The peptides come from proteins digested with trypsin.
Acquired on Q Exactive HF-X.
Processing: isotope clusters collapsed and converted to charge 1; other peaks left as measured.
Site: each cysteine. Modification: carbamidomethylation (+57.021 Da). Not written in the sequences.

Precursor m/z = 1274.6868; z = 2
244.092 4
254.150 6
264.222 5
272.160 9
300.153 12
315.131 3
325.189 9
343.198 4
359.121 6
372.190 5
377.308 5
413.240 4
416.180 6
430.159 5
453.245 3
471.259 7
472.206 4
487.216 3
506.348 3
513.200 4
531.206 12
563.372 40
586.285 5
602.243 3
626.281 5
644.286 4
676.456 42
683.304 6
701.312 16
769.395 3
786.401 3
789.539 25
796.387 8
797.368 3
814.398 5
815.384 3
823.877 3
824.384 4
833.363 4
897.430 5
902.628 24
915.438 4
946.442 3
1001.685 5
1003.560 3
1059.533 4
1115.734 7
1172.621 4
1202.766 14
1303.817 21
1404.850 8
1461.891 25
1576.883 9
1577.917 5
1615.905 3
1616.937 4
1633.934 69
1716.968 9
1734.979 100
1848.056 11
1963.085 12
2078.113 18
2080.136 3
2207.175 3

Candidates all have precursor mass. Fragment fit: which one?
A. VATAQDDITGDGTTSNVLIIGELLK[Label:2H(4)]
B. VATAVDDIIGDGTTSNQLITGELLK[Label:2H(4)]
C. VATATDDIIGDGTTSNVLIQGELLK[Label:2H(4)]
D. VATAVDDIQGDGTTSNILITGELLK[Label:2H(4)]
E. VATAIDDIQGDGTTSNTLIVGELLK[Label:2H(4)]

A, peptide VATAQDDITGDGTTSNVLIIGELLK[Label:2H(4)]. Matches (b and y ions) = 25 for A, 6 for B, 6 for C, 6 for D and 6 for E.

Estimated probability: 0.99
Peak labels: 264.222 = y2; 377.308 = y3; 506.348 = y4; 563.372 = y5; 676.456 = y6; 789.539 = y7; 902.628 = y8; 1001.685 = y9; 1115.734 = y10; 1202.766 = y11; 1303.817 = y12; 1404.850 = y13; 1461.891 = y14; 1633.934 = y16; 1734.979 = y17; 1848.056 = y18; 1963.085 = y19; 2078.113 = y20; 272.160 = b3; 343.198 = b4; 471.259 = b5; 586.285 = b6; 701.312 = b7; 814.398 = b8; 915.438 = b9; 1615.905 = y16-H2O; 1716.968 = y17-H2O; 254.150 = b3-H2O; 325.189 = b4-H2O; 453.245 = b5-H2O; 683.304 = b7-H2O; 796.387 = b8-H2O; 797.368 = b8-NH3; 897.430 = b9-H2O; 786.401 = a8; 244.092 = QD internal; 300.153 = IGE internal; 315.131 = AQD internal; 359.121 = QDD internal; 372.190 = ATAQ internal; 413.240 = IIGE internal; 416.180 = TAQD internal; 430.159 = AQDD internal; 472.206 = QDDI internal